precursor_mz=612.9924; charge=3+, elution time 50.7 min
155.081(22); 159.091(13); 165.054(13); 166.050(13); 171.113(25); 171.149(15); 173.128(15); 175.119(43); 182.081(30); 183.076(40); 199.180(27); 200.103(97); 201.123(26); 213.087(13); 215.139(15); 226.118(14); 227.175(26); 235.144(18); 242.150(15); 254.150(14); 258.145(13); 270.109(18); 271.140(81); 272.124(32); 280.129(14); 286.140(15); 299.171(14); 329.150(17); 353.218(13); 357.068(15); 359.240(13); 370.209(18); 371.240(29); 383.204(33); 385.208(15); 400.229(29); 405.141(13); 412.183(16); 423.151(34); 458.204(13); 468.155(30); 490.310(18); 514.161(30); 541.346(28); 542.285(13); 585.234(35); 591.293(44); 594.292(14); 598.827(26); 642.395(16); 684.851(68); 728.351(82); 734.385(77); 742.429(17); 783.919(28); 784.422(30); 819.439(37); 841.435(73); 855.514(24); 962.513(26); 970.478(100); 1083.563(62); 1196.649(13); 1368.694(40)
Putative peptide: AQAVVGDLLELHCEALR
How sure: firm
Modifications: none | Calculated monoisotopic mass: 1835.9564 Da | Precursor mass error: -0.5 ppm | Explained intensity: 61% | Bonds covered: 12 of 16 | Species: Homo sapiens | Measured neutral mass: 1835.955 Da | Residues the ladder does not order: A1-Q2, G6-D7, C13-E14, A15-L16
Assigned peaks:
int. AV	171.113
y_1+	175.119
b_2-NH3+	183.076
int. LL-CO	199.180
b_2+	200.103
int. LL	227.175
b_3+	271.140
int. VGD	272.124
int. GDL	286.140
int. QAV	299.171
y_3+	359.240
b_4+	370.209
int. VGDL	385.208
y_9++	542.285
y_5+	591.293
y_10++	598.827
y_12++	684.851
y_6+	728.351
y_13++	734.385
y_14++	783.919
y_14++ iso1	784.422
y_15++	819.439
y_7+	841.435
y_8+	970.478
y_9+	1083.563
y_10+	1196.649
y_12+	1368.694

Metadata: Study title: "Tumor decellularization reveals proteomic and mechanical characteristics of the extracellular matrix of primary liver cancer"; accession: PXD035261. This one is from Homo sapiens. The proteins had been digested by trypsin. Mass spectrometer: Orbitrap Fusion Lumos. Fragmentation method: HCD.